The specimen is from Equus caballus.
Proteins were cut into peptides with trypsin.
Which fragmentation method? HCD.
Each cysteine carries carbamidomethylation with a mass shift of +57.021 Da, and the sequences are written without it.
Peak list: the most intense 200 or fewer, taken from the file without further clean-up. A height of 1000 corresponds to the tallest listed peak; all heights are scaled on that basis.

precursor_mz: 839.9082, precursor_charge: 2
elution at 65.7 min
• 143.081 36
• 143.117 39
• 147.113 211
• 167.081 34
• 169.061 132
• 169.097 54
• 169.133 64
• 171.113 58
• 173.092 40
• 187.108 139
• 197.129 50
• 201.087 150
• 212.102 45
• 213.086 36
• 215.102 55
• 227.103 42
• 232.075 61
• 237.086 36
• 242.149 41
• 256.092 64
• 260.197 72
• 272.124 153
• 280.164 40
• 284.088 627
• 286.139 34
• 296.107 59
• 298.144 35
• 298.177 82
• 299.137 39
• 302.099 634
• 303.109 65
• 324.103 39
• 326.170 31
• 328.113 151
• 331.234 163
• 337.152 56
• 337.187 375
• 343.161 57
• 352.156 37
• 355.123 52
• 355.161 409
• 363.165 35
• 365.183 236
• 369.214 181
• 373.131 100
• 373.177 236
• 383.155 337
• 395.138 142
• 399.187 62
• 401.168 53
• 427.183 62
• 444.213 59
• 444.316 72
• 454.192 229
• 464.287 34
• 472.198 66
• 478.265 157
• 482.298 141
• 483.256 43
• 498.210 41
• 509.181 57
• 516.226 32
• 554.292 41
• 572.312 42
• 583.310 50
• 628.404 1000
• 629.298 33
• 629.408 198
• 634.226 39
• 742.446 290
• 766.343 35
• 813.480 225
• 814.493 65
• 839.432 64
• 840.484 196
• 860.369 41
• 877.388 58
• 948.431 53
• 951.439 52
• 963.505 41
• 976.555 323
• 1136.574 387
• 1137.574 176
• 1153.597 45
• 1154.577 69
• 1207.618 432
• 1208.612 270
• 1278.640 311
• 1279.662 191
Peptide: EGDVAACYANPSLALK, near certain, 99%
Modifications: only the fixed ones; Theoretical neutral mass: 1677.8032 Da; Precursor error: -0.8 ppm; Bonds covered: 12 of 15; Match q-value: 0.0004; Taxon: Equus caballus; Neutral mass: 1677.802 Da
Fragment annotation: y1 = 147.113; y2 = 260.197; y3 = 331.234; y4 = 444.316; y6 = 628.404; y7 = 742.446; y8 = 813.480; y9 = 976.555; y10 = 1136.574; y11 = 1207.618; y12 = 1278.640; b3 = 302.099; b4 = 401.168; b5 = 472.198; b2-H2O = 169.061; b3-H2O = 284.088; b4-H2O = 383.155; b5-H2O = 454.192; internal-AA = 143.081; internal-VA-CO = 143.117; internal-VA = 171.113; internal-DV-CO = 187.108; internal-NP = 212.102; internal-DV = 215.102; internal-AC = 232.075; internal-VAA = 242.149; internal-GDV = 272.124; internal-PSL-H2O = 280.164; internal-DVA = 286.139; internal-CY-CO = 296.107; internal-PSL = 298.177; internal-NPS = 299.137; internal-CY = 324.103; internal-GDVA = 343.161; internal-PSLA = 369.214; internal-ACY = 395.138; internal-PSLAL = 482.298; internal-CYAN = 509.181; y6 13C = 629.408; y10 13C = 1137.574; y11 13C = 1208.612